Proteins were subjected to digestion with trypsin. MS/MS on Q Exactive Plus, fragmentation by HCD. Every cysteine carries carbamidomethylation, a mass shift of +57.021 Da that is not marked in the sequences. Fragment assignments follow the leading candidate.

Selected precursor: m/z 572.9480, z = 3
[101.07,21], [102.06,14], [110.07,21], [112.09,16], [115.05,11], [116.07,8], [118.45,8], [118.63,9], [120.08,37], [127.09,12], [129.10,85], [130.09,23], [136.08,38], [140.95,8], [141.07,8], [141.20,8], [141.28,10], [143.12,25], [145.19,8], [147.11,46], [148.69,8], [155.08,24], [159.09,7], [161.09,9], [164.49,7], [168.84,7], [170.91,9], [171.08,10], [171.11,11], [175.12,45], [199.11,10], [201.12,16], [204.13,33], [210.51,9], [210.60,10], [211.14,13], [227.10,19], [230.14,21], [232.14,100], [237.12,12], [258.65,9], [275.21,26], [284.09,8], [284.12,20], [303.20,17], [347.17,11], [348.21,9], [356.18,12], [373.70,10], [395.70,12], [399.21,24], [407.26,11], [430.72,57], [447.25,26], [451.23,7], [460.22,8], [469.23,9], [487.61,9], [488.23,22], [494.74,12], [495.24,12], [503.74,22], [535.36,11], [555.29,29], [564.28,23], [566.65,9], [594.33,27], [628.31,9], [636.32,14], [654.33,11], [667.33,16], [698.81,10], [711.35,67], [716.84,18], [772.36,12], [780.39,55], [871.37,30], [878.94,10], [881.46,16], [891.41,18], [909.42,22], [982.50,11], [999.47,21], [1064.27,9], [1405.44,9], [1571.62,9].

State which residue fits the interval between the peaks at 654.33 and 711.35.
The peaks are 57.02 apart, matching glycine (G) with residue mass 57.02.

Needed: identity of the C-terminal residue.
K, lysine.

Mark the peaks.
ion	m/z
y1 +K	147.11
y2 +G	204.13
y3 +V	303.20
y5 +GS	447.25
y6 +F	594.33
y8 +GE	780.39
y10(2+) +PE	503.74
b2 +GG	115.05
b4 +QR	399.21
b7 +PGT	654.33
b8 +G	711.35
b8(2+)	356.18
b10(2+) +PE	469.23
y1-18	129.10
y1-17	130.09
y9-18	891.41
y10-18(2+)	494.74
b7-18	636.32
b8-18(2+)	347.17
b9-18(2+)	395.70
b10-18(2+)	460.22
b15-18(2+)	698.81
internal GPE	284.12
immonium Q	101.07
immonium E	102.06
immonium R-17	112.09
immonium F	120.08
y10-18(2+)+i	495.24

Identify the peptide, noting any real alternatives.
GGQRPGTGPEGEFGSVGK
Conf.: 99%